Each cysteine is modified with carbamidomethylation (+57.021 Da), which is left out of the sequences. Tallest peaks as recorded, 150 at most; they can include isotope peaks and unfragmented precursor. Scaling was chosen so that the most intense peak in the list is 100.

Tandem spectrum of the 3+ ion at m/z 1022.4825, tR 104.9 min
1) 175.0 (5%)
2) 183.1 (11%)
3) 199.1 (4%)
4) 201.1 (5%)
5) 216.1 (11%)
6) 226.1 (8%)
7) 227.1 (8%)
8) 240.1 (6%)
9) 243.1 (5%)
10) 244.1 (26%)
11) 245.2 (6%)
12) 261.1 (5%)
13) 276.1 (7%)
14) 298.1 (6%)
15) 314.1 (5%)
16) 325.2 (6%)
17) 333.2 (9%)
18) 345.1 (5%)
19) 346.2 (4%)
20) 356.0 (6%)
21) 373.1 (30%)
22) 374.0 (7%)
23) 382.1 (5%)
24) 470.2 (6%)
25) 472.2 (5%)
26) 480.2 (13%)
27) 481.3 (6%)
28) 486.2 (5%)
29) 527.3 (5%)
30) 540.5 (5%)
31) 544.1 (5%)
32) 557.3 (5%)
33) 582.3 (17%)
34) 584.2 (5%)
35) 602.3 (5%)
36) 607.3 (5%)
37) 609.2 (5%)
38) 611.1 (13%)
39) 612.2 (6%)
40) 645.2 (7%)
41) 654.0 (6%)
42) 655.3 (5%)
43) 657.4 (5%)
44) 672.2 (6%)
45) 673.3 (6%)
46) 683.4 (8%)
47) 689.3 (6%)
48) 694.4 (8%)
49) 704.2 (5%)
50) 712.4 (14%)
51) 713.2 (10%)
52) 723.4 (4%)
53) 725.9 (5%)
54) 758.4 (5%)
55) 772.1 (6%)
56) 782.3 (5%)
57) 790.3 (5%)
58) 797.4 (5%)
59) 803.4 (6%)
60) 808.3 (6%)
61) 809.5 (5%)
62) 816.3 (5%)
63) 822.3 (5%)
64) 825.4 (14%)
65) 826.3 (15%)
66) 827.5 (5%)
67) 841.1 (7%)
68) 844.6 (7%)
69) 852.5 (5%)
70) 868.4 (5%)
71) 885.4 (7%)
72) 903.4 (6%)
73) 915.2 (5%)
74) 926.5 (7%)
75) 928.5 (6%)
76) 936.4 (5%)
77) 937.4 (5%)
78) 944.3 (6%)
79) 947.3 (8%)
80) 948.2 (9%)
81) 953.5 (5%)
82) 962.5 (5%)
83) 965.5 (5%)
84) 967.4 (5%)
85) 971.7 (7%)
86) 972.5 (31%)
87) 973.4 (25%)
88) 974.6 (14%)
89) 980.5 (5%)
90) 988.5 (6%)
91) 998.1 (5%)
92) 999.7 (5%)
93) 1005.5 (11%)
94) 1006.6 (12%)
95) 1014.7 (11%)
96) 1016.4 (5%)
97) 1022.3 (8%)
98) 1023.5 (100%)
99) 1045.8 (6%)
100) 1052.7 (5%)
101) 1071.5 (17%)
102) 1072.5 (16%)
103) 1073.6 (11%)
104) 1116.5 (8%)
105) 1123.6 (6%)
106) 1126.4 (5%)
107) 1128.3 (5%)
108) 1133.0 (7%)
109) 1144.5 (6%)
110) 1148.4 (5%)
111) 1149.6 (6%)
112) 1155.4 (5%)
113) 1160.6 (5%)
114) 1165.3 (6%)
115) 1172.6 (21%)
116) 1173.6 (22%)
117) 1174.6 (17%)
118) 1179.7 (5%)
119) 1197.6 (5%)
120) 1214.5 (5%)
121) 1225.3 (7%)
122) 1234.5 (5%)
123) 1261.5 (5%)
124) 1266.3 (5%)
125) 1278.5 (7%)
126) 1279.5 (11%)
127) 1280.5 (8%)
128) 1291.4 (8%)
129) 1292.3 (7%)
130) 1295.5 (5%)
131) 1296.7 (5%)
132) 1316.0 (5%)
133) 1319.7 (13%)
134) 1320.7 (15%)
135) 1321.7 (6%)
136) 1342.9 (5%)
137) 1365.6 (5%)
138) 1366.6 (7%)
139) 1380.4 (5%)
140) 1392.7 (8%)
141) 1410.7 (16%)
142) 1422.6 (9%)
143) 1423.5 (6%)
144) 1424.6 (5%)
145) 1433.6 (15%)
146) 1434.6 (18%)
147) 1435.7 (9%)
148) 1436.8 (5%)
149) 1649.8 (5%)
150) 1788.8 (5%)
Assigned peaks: y2 +EK (276.1), y3 +G (333.2), y4 +F (480.2), y5 +M (611.1), y6 +T (712.4), y7 +L (825.4), y8 +F (972.5), y9 +V (1071.5), y10 +T (1172.6), y11 +F (1319.7), y12 +N (1433.6), y21++ (1197.6), b2 +NE (244.1), b3 +E (373.1), b4 +L (486.2), b6 +DA (672.2), b11 (1278.5), b12 +S (1365.6), b12++ (683.4), b13 +G (1422.6), b17++ (947.3), b18++ +T (998.1), b2-H2O (226.1), b5-NH3 (584.2), a2 (216.1), a3 (345.1), b3 M+1 (374.0), y4 M+1 (481.3), y5 M+1 (612.2), y8 M+1 (973.4), b13 M+1 (1423.5)
Top hit: NEELDAMM(+15.99)KEASGPINFTVFLTMFGEK
Certainty: favoured, 70%
Next best: NEELDAM(+15.99)MKEASGPINFTVFLTMFGEK (outside chance, 30%)
These differ only in where the modification sits.
From protein: Myosin regulatory light chain 11 (MYL11, Q96A32)

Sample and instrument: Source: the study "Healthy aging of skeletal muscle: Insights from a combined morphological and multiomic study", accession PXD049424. The sample derives from Homo sapiens. The sample: material: skeletal muscle biopsy; clinical group: healthy (no neuromuscular disorder); extract: whole tissue protein lysate, tryptic digest. The peptides come from proteins digested with trypsin. Instrument = Orbitrap Fusion Lumos; fragmentation = HCD. Fragment masses are of low resolution, good to about 0.5 m/z.